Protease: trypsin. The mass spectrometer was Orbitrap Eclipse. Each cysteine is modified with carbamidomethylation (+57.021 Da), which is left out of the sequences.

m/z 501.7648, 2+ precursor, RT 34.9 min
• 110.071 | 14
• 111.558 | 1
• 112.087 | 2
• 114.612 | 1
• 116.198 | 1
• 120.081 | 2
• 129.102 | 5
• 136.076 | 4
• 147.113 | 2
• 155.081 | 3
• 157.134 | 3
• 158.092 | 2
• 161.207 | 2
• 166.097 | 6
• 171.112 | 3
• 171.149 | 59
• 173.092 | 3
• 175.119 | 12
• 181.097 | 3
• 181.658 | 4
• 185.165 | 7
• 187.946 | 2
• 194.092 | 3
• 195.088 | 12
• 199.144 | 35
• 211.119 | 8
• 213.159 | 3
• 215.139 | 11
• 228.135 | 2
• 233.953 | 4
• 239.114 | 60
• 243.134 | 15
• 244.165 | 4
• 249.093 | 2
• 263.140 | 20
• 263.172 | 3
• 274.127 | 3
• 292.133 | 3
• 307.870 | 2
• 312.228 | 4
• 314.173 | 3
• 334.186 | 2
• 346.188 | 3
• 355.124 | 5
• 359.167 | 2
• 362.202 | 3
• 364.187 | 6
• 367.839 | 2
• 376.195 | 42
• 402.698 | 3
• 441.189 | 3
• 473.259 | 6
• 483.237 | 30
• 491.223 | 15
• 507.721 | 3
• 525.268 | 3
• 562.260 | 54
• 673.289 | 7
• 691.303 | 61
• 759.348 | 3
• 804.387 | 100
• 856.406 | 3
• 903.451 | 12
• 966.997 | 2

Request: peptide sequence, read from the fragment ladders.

A precursor at m/z 501.7648 with charge 2+ means a neutral mass of 1001.515 Da.

y ladder as read from the C-terminus, with water plus a proton (19.018) as the base:
y1 175.119: +156.101 = R
y ion 376.195: +201.076 = a gap that may be N + S (this step gives no order)
y ion 491.223: +115.028 = D
y ion 562.260: +71.037 = A
y ion 691.303: +129.043 = E
y ion 804.387: +113.084 = L/I
y ion 903.451: +99.064 = V
Going from the last y ion to the whole peptide (MH+): 99.07 = V

b ions in order from the N-terminus, measured from a proton (1.007):
b2 199.144: +198.137 = a mass that would fit V + V
b3 312.228: +113.084 = L/I

Together the steps give VVLEAD{201.076}R, with each open stretch written as its mass. Mass does not tell L from I, so L stands for either.

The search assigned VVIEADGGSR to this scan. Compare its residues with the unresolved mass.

Gap 201.076 -> GGS (201.075)
Calculated mass 1001.514 Da; observed 1001.515 Da.

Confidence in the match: 99%
Annotated peaks: 804.387 y8; 691.303 y7; 171.149 a2; 562.260 y6; 376.195 y4; 199.144 b2; 243.134 internal-IE; 491.223 y5; 903.451 y9; 175.119 y1; 215.139 internal-IE-28; 673.289 y7-18; 185.165 internal-VI-28; 312.228 b3; 314.173 internal-IEA; 402.698 y8^2; 213.159 internal-VI; 359.167 y4-17; 158.092 y1-17; 112.087 Imm-R-17